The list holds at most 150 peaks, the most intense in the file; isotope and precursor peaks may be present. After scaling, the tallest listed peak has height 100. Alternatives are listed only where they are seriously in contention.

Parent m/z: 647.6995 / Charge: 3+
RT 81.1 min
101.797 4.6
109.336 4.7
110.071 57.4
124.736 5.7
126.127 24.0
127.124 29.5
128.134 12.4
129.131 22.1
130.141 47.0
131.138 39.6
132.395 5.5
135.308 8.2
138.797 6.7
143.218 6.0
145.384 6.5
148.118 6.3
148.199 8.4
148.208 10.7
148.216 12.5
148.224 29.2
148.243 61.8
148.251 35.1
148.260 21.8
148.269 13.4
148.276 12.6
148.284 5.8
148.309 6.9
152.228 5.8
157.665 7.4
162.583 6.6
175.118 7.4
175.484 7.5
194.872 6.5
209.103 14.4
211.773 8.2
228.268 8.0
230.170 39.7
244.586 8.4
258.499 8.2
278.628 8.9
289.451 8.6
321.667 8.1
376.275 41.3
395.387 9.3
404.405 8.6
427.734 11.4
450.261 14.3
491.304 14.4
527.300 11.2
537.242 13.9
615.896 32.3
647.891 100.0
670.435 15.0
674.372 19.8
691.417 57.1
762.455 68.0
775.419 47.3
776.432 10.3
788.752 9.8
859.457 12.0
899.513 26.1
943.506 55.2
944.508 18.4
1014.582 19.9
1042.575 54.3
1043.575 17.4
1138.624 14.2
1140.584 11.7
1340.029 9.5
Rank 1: [+229.1629]-PAEFTPAVHASLDK[+229.1629], probability 99%
Modifications: a TMT 6/10/11-plex tag on the N-terminus and a TMT 6/10/11-plex tag on K14 | Molecular formula: C83[13C]8H143N19[15N]2O25 | Calculated mass: 1940.0773 Da | Precursor mass error: -0.3 ppm | Explained intensity: 54% | Cleavages seen: 9 of 13 | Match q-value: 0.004 | Observed mass: 1940.077 Da | Termini: one end was not made by the enzyme
Marked peaks: y5 = 762.455 | Imm-H = 110.071 | y4 = 691.417 | b7 = 943.506 | b8 = 1042.575 | b5 = 775.419 | reporter ion = 130.141 | y1 = 376.275 | whole tag = 230.170 | reporter ion = 131.138 | reporter ion = 127.124 | y6 = 899.513 | reporter ion = 126.127 | reporter ion = 129.131 | a8 = 1014.582 | b4 = 674.372 | b7 M+1 = 944.508 | b8 M+1 = 1043.575 | internal HA = 209.103 | y2 = 491.304 | y6++ = 450.261 | reporter ion = 128.134 | b3 = 527.300

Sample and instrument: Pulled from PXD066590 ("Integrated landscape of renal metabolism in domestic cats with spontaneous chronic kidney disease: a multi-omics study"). The sample was sourced from Felis catus. The peptides come from proteins digested with trypsin. Analysis was carried out on Orbitrap Fusion Lumos.